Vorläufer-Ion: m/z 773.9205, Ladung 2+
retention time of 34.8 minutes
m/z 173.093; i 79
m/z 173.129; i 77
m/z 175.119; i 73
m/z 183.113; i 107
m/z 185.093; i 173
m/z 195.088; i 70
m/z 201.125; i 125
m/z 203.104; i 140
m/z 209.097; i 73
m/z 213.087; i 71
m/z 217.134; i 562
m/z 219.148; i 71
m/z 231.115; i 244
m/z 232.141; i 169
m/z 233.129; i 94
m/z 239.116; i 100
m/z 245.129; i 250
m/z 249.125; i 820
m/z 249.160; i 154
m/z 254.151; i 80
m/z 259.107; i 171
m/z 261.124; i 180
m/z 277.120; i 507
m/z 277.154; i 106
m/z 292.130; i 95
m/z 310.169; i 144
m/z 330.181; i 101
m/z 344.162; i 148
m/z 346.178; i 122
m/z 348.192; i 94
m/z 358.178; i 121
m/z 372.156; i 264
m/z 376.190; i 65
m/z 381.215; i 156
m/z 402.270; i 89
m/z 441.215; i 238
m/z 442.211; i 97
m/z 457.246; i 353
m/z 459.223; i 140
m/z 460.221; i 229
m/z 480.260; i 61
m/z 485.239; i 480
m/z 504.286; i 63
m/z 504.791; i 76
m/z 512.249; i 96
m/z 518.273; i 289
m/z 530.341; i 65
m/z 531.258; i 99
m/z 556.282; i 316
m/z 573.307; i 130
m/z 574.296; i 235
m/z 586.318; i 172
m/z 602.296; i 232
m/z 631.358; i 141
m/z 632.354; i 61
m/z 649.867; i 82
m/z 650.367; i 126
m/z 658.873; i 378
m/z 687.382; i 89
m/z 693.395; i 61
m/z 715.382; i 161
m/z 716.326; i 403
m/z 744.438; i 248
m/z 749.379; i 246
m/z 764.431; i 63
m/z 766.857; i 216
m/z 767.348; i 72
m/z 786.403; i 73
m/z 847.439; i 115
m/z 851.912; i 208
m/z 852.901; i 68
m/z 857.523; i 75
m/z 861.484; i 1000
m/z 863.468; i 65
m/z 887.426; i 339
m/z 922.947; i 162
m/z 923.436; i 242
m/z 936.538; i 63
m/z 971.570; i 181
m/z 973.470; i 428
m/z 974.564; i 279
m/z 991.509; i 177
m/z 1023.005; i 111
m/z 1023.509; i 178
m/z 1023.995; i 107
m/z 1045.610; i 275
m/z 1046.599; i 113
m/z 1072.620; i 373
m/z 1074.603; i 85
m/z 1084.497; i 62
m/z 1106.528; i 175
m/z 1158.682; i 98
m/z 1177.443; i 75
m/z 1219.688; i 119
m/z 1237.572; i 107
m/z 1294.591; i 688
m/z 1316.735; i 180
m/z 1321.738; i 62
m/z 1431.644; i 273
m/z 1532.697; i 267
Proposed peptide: ETPFTNILIHAYK (good)
Modifications: none | Chemical formula: C73H111N17O20 | Calculated mass: 1545.8191 Da | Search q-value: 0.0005 | Observed mass: 1545.826 Da
Marked peaks: {"y3 +AYK": 381.215, "y4 +H": 518.273, "y5 +I": 631.358, "y6 +L": 744.438, "y7 +I": 857.523, "y8 +N": 971.570, "y9 +T": 1072.620, "y10 +F": 1219.688, "y11 +P": 1316.735, "y11²⁺": 658.873, "y11-H2O²⁺": 649.867, "b2-H2O": 213.087, "a2": 203.104, "y11-H2O²⁺+i": 650.367}

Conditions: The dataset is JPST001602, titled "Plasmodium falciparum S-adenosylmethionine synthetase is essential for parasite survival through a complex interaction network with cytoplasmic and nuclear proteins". Sample conditions: organism: Plasmodium falciparum; strain: NF54; extract: streptavidin pull-down of biotinylated proteins; method: nanoLC-MS/MS Orbitrap Exploris 480 DDA positive mode. Digestion of the proteins employed trypsin. The experiment used HCD for fragmentation.